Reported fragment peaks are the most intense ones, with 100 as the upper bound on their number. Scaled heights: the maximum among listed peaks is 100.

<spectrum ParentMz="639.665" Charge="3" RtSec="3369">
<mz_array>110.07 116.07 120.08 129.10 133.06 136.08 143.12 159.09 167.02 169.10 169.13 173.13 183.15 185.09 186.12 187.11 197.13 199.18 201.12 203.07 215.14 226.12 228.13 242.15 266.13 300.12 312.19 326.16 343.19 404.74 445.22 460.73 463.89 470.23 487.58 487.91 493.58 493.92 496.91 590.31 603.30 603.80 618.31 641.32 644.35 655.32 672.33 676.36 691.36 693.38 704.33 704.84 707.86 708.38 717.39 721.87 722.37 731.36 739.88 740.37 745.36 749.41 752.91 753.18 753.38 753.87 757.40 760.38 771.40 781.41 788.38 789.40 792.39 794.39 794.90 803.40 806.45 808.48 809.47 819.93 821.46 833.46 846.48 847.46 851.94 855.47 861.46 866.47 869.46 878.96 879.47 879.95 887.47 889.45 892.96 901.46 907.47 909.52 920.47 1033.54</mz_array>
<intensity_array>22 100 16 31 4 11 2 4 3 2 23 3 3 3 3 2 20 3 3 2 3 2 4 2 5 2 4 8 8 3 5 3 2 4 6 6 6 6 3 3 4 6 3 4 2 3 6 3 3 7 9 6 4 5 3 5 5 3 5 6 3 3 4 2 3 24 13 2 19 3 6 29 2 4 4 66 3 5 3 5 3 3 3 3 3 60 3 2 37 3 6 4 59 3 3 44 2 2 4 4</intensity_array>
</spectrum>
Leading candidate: WRPGSGFTNTM[+15.9949]RVVPVP
Conf.: 99%
Monoisotopic mass: 1915.9727 Da; Bond coverage: 9 of 16; Protein's organism: Homo sapiens; Order taken from the database: W1-R2, P3-G6, N9-R12
Fragment annotation: 116.07 y1; 215.14 y2; 312.19 y3; 343.19 b2; 641.32 b6; 788.38 b7; 889.45 b8; 445.22 b8 2+; 704.33 b12 2+; 753.87 b13 2+; 803.40 b14 2+; 851.94 b15 2+; 901.46 b16 2+; 197.13 y2-H2O; 326.16 b2-NH3; 745.36 b13-NH3 2+; 794.39 b14-H2O 2+; 794.90 b14-NH3 2+; 892.96 b16-NH3 2+; 120.08 Imm-F; 159.09 Imm-W

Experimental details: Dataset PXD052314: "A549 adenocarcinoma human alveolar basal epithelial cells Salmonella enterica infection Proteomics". The study covers Escherichia coli and Homo sapiens. Note that the peptides were measured with no protease digestion. The mass spectrometer used was Orbitrap Exploris 480, with HCD as the fragmentation method.